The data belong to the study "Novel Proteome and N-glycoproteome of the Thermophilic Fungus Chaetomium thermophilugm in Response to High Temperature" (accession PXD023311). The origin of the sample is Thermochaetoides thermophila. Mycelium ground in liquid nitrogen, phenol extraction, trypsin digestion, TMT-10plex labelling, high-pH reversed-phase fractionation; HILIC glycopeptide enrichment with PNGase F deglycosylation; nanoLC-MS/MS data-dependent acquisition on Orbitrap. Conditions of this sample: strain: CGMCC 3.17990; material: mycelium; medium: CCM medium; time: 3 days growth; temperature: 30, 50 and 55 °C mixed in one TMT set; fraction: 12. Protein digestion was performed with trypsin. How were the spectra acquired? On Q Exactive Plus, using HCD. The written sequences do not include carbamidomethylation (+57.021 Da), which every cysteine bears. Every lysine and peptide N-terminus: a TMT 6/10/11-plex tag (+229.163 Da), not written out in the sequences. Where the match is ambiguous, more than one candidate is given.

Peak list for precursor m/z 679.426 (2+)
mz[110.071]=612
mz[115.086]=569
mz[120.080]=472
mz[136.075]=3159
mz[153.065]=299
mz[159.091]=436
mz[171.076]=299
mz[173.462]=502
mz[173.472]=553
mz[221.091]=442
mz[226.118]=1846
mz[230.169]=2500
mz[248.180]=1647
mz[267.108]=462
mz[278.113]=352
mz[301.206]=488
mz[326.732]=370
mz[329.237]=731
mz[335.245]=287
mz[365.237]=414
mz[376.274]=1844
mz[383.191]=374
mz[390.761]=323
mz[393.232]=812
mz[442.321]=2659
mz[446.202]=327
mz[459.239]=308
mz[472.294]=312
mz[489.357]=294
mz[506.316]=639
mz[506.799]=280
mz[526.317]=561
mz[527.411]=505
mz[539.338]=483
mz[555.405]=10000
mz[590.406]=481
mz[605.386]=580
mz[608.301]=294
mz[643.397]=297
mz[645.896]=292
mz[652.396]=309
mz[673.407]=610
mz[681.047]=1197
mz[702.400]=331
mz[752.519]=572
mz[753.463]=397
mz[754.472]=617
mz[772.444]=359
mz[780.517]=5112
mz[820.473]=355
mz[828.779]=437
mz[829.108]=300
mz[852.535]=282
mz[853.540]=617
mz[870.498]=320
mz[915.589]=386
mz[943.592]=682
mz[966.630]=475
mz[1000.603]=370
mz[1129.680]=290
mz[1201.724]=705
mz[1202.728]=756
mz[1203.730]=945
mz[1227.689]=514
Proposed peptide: YIVYTIK (prob. 99%)
PTMs: only the fixed ones
Formula: C61[13C]8H110N10[15N]2O15
Calculated monoisotopic mass: 1356.8423 Da
Intensity explained: 21%
Backbone bonds with an ion: 6 of 6
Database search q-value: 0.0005
From protein: mRNA-capping enzyme subunit alpha (CTHT_0023020, G0S4P1)
Protein positions: 115-121
Species: Chaetomium thermophilum
Residues the ladder does not order: none
Marked peaks:
136.075: Imm-Y
230.169: cleaved tag
365.237: a1
376.274: y1
393.232: b1
489.357: y2
506.316: b2
590.406: y3
605.386: b3
753.463: y4
852.535: y5